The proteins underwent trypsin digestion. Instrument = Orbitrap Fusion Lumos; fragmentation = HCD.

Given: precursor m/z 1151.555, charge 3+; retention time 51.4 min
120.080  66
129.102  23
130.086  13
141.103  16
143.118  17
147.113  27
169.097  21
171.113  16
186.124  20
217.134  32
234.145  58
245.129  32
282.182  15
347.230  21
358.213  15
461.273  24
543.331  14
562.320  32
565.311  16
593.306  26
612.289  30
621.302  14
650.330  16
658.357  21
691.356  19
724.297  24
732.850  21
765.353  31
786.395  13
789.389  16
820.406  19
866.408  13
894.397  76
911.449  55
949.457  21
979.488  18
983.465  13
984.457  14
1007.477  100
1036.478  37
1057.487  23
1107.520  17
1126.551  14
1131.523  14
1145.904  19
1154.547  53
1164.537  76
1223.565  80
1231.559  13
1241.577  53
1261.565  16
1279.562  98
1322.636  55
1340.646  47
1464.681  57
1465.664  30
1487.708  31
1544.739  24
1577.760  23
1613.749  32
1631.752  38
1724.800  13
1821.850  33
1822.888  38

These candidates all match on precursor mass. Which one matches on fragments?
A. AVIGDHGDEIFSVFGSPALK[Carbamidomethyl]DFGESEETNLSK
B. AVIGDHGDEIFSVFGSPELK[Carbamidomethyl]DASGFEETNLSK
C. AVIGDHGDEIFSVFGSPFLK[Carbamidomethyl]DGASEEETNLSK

C, namely AVIGDHGDEIFSVFGSPFLK[Carbamidomethyl]DGASEEETNLSK. Ion types: b and y; matched: 25 for A, 24 for B and 31 for C.

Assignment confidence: 90%
Peak identities: {"120.080": "F immonium", "129.102": "y1-H2O", "130.086": "y1-NH3", "143.118": "a2", "147.113": "y1", "171.113": "b2", "217.134": "PF-CO internal", "234.145": "y2", "245.129": "PF internal", "347.230": "y3", "358.213": "PFL internal", "461.273": "y4", "543.331": "PFLK[Carbamidomethyl] internal", "562.320": "y5", "565.311": "a6", "593.306": "b6", "612.289": "b12-H2O^2", "621.302": "b12^2", "650.330": "b7", "658.357": "PFLK[Carbamidomethyl]D internal", "691.356": "y6", "732.850": "y13^2", "765.353": "b8", "789.389": "y14^2", "820.406": "y7", "894.397": "b9", "911.449": "y16^2", "949.457": "y8", "979.488": "a10", "983.465": "y18^2", "1007.477": "b10", "1036.478": "y9", "1107.520": "y10", "1126.551": "a11", "1154.547": "b11", "1164.537": "y11", "1223.565": "b12-H2O", "1241.577": "b12", "1261.565": "y12-H2O", "1279.562": "y12", "1322.636": "b13-H2O", "1340.646": "b13", "1464.681": "y13", "1487.708": "b14", "1544.739": "b15", "1577.760": "y14", "1613.749": "b16-H2O", "1631.752": "b16"}